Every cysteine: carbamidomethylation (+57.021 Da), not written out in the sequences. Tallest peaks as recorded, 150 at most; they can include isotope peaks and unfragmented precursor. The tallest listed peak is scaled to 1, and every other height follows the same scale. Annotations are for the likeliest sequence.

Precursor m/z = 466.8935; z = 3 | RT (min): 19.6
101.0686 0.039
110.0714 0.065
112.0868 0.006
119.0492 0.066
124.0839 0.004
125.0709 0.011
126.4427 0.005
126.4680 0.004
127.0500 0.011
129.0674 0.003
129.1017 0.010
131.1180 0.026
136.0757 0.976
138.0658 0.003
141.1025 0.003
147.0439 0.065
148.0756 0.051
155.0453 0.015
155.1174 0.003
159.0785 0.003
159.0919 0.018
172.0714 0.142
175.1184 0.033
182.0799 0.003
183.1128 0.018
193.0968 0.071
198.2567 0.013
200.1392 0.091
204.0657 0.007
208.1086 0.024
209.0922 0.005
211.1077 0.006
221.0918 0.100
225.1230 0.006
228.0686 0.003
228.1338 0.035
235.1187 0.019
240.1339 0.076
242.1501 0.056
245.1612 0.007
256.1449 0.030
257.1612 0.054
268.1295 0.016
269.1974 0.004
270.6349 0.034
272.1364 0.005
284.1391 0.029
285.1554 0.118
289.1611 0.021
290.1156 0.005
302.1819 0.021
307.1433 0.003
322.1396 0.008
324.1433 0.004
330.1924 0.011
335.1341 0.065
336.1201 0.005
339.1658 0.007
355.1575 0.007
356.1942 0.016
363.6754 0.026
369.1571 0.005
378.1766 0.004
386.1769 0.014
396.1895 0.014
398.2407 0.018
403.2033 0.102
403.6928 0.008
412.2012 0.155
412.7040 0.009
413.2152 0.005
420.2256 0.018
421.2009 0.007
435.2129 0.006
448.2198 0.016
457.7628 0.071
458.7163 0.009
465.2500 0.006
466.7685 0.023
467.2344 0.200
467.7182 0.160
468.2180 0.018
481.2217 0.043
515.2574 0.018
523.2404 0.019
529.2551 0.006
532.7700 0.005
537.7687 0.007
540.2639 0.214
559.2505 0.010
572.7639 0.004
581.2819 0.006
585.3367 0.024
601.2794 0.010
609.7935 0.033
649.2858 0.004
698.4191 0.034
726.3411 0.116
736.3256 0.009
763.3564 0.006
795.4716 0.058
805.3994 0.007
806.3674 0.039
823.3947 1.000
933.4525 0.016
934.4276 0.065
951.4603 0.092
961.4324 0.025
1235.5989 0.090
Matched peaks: 175.1184 -> y1 +R; 289.1611 -> y2 +N; 403.2033 -> y3 +N; 540.2639 -> y4 +H; 270.6349 -> y4^2; 726.3411 -> y5 +W; 363.6754 -> y5^2; 823.3947 -> y6 +P; 412.2012 -> y6^2; 951.4603 -> y7 +Q; 532.7700 -> y8^2 +I; 1235.5989 -> y10 +GN; 221.0918 -> b2 +YG; 335.1341 -> b3 +N; 448.2198 -> b4 +I; 272.1364 -> y2-NH3; 386.1769 -> y3-NH3; 523.2404 -> y4-NH3; 355.1575 -> y5-NH3^2; 806.3674 -> y6-NH3; 934.4276 -> y7-NH3; 581.2819 -> y9-NH3^2; 609.7935 -> y10-NH3^2; 559.2505 -> b5-NH3; 193.0968 -> a2; 307.1433 -> a3; 420.2256 -> a4; 172.0714 -> GN internal; 200.1392 -> NI-CO internal; 228.1338 -> NI internal; 242.1501 -> IQ internal; 256.1449 -> PW-CO internal; 284.1391 -> PW internal; 285.1554 -> GNI internal; 324.1433 -> WH internal; 356.1942 -> NIQ internal; 413.2152 -> GNIQ internal; 421.2009 -> PWH internal; 649.2858 -> PWHNN internal; 110.0714 -> imm. H; 112.0868 -> imm. R-NH3; 136.0757 -> imm. Y; 159.0919 -> imm. W; 412.7040 -> y6^2 M+1
Candidate peptides:
#1 YGNIQPWHNNR | 99%
Modifications: none
Chemical formula: C62H87N21O17
Monoisotopic mass: 1397.6589 Da
Precursor error: -0.1 ppm
Share of listed intensity explained: 73%
Bonds covered: 10 of 10
Neutral mass: 1397.659 Da

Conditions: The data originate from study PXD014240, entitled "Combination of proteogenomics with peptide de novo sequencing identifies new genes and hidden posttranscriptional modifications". The sample comes from Sordaria macrospora. The sample: strain: R19027 (wild type); genotype: wild type; genome: PRJNA391581; material: mycelium; time: 7 days; medium: BMM liquid medium; method: trypsin digestion, pH 8. The sample was digested using trypsin.